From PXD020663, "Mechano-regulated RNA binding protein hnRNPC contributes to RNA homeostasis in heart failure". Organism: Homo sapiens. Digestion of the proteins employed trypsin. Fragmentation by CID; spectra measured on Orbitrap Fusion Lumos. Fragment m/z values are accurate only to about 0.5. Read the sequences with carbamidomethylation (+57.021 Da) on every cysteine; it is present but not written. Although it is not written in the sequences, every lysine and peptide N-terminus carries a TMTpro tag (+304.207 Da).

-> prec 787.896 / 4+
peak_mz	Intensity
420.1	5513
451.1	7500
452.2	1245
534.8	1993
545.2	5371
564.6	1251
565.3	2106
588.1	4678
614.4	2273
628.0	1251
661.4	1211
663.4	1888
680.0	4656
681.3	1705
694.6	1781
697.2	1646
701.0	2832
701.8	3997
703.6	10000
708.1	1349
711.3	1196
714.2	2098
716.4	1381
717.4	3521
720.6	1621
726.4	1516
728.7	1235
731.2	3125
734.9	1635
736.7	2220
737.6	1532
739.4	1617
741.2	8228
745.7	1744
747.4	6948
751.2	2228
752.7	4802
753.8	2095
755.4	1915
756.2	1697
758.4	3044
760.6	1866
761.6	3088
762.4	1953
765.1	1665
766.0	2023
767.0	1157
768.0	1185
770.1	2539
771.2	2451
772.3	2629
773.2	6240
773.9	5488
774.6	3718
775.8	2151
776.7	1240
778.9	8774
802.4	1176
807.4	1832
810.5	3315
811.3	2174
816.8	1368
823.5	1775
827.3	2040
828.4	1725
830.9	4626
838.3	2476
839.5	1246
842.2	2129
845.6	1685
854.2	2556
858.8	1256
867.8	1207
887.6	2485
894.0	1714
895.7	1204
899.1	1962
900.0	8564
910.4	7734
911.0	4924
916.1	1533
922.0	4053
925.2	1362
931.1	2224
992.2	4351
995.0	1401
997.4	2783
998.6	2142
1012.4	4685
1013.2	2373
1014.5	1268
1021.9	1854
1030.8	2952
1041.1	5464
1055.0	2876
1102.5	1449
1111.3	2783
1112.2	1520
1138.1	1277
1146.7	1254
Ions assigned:
| m/z | ion |
|---|---|
| 588.1 | y5 |
| 838.3 | y7 |
| 1012.4 | y9 |
| 773.2 | y14^2 |
| 420.1 | b1 |
| 545.2 | b6^2 |
| 717.4 | b9^2 |
| 802.4 | b11^2 |
| 830.9 | b12^2 |
| 931.1 | b14^2 |
| 992.2 | b24^3 |
| 916.1 | y17^2 or b22^3 |
Top candidate: N[Deamidated]WRDPDQTDGLGLSYLSSHIANVER
Probability correct: 85%
Other contenders: NWR[Deamidated]DPDQTDGLGLSYLSSHIANVER [5%]
Molecular formula: C130[13C]7H211N37[15N]2O46
Matched intensity: 17%
Cleavages seen: 10 of 24
Source protein: Gelsolin (GSN, P06396)
Location: 395-419
Precursor neutral mass: 3147.555 Da
Stretches of unproven order: W2-D6, Q7-D9, G10-L11, L13-S14, Y15-L16, H19-I20, A21-E24